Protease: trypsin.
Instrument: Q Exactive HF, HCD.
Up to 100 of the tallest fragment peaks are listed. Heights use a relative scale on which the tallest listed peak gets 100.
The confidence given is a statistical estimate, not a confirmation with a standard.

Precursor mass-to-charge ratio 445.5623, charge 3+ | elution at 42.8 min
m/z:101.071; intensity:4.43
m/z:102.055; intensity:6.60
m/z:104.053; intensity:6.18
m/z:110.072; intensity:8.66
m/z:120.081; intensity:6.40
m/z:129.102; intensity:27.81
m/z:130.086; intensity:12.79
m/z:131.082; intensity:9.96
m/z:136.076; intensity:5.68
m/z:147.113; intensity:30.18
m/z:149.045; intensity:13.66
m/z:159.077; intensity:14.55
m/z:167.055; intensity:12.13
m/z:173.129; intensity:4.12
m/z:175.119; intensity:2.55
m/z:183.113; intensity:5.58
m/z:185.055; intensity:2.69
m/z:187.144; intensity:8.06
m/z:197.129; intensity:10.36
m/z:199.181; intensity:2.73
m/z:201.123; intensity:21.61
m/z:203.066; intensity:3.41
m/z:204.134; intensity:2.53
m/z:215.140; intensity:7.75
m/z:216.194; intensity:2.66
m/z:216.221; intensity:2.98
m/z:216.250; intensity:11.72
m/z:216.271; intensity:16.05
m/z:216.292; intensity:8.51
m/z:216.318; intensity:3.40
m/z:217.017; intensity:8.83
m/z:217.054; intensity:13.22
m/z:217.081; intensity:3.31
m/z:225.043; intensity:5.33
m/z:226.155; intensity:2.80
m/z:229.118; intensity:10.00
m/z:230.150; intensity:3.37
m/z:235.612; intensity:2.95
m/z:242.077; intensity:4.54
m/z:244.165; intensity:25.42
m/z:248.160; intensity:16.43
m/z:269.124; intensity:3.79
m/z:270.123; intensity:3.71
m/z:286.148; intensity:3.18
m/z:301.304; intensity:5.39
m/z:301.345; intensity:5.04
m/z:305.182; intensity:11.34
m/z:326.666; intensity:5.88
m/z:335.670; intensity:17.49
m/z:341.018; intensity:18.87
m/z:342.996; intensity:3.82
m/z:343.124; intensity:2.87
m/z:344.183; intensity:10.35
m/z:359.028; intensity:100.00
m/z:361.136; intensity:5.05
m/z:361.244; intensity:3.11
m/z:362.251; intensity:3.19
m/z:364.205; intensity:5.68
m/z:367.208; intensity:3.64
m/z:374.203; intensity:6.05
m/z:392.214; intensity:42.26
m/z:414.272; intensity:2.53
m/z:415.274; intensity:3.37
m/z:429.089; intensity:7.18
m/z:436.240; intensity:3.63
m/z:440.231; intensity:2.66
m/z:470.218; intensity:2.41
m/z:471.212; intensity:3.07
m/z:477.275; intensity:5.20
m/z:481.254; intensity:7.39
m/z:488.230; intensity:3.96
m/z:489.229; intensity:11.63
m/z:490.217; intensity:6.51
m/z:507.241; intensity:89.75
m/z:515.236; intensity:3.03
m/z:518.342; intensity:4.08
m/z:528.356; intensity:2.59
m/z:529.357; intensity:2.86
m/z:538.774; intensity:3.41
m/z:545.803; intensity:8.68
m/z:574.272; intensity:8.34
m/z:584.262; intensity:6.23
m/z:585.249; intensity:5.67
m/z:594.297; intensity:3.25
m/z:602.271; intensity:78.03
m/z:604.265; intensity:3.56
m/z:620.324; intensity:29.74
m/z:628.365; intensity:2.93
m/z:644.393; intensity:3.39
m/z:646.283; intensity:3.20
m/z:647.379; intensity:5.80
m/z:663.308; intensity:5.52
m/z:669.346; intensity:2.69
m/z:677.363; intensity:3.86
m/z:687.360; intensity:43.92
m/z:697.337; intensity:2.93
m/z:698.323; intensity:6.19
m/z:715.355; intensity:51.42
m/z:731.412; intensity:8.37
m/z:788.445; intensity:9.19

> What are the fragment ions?
147.113,y_1
248.160,y_2
305.182,y_3
392.214,y_4
507.241,y_5
620.324,y_6
367.208,y_7++
286.148,b_2
488.230,b_4
602.271,b_5
715.355,b_6
129.102,y_1-H2O
130.086,y_1-NH3
230.150,y_2-H2O
374.203,y_4-H2O
489.229,y_5-H2O
490.217,y_5-NH3
269.124,b_2-NH3
470.218,b_4-H2O
235.612,b_4-H2O++
584.262,b_5-H2O
585.249,b_5-NH3
698.323,b_6-NH3
102.055,a_1
574.272,a_5
687.360,a_6
131.082,internal-GT-CO
159.077,internal-GT
185.055,internal-DS-H2O
201.123,internal-ID-CO
203.066,internal-DS
229.118,internal-ID
361.136,internal-DSGT

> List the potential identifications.
ERVCNLIDSGTK
Conf.: 99%

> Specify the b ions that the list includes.
b2, b4, b5 and b6.